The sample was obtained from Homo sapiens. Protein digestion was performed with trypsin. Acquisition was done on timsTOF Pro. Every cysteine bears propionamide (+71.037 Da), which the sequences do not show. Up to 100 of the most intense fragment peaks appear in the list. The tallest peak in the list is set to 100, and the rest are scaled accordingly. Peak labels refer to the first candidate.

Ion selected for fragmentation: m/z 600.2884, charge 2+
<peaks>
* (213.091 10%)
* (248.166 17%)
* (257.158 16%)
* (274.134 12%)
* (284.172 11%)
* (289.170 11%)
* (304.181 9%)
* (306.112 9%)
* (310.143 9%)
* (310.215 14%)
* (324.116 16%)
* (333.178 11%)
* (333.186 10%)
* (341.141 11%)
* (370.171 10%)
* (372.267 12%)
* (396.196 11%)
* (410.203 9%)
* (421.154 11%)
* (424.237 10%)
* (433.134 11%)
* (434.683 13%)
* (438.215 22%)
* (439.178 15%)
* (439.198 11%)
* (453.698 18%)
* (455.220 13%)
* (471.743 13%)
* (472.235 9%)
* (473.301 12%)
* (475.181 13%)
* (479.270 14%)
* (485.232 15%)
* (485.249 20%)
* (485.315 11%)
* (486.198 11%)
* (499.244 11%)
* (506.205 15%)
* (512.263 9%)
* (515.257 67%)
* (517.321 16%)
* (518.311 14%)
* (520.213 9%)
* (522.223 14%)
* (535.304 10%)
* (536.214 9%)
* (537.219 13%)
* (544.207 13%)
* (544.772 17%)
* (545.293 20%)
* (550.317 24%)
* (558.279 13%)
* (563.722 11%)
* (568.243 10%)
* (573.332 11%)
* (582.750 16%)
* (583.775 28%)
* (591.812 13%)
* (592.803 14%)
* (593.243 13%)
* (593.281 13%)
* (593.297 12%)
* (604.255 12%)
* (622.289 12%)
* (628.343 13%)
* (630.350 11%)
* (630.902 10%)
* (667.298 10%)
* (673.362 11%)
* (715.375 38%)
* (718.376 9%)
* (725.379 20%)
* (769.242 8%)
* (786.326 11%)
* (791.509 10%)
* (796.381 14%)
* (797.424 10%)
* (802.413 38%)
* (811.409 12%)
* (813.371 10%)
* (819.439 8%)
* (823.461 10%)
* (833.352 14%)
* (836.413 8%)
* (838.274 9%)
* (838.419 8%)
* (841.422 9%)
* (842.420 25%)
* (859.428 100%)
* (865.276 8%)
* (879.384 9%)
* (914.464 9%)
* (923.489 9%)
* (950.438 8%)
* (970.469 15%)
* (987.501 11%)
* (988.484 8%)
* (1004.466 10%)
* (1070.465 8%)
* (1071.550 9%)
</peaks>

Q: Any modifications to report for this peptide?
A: No modifications to list.

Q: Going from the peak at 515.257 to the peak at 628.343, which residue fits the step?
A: The gap comes to 113.086. The residue that fits is leucine or isoleucine (L/I), residue mass 113.084.

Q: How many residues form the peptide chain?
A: 12 residues long.

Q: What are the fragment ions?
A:
y9: 859.428
y5: 515.257
y7: 715.375
y8: 802.413
y10-18^2+: 485.249
b3-17: 324.116
y10-17: 970.469
y6: 628.343
b3: 341.141
y10: 987.501
b7-18: 667.298
b2: 213.091
PQGS internal: 370.171
y9-18: 841.422
b10-18: 950.438

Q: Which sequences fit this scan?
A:
1) DPQGSSLPEGGR (prob. 0.99)

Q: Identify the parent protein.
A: Zinc finger and SCAN domain-containing protein 18 (ZSCAN18, Q8TBC5), residues 272 to 283.